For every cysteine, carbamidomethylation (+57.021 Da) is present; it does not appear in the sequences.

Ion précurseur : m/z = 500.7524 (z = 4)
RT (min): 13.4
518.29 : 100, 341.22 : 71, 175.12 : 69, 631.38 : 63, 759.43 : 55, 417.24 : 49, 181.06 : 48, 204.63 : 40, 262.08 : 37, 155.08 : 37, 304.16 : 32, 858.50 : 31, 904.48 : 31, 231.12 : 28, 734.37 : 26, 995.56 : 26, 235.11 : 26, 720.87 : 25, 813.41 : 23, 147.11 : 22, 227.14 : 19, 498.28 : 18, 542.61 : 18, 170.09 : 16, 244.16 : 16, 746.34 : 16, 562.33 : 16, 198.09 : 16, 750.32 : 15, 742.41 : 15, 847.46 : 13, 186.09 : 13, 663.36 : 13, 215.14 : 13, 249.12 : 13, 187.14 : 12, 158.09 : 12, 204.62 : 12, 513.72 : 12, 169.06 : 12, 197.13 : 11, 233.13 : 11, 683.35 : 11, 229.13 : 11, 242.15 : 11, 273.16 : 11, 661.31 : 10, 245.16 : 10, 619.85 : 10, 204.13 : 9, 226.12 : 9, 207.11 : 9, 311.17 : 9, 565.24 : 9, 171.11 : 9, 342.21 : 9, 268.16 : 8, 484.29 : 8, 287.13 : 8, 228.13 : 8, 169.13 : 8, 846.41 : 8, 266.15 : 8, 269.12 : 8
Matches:
* NM[Oxidation]IGQDSDKHVQITIER (confidence 0.99)
Modified residues: oxidation on M2; Elemental formula: C82H138N26O30S; Calculated monoisotopic mass: 1998.9793 Da; Error: +0.6 ppm; Bond coverage: 14 of 16; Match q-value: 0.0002; Protein's organism: Mus musculus; Precursor neutral mass: 1998.980 Da; Stretches of unproven order: N1-M2, G4-Q5
Peaks accounted for:
y4 518.29
int(VQI) 341.22
y1 175.12
y5 631.38
y6 759.43
y3 417.24
b2 262.08
y2 304.16
y7 858.50
y8 995.56
y12++ 720.87
y14++ 813.41
y8++ 498.28
y14+++ 542.61
y9++ 562.33
b2-CH4SO 198.09
y6-NH3 742.41
int(GQ) 186.09
y11++ 663.36
int(IT) 215.14
int(IT-CO) 187.14
y1-NH3 158.09
int(IT-H2O) 197.13
int(QI) 242.15
y10++ 619.85
b3-CH4SO 311.17
int(IG) 171.11
y2-NH3 287.13
int(VQ) 228.13

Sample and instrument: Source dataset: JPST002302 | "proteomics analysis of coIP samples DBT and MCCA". The material is from Mus musculus. Sample conditions: genotype: wild type; treatment: anti-MCCA antibody pull-down. The protein sample was treated with trypsin for digestion. The spectra come from Q Exactive, and fragmentation was by HCD.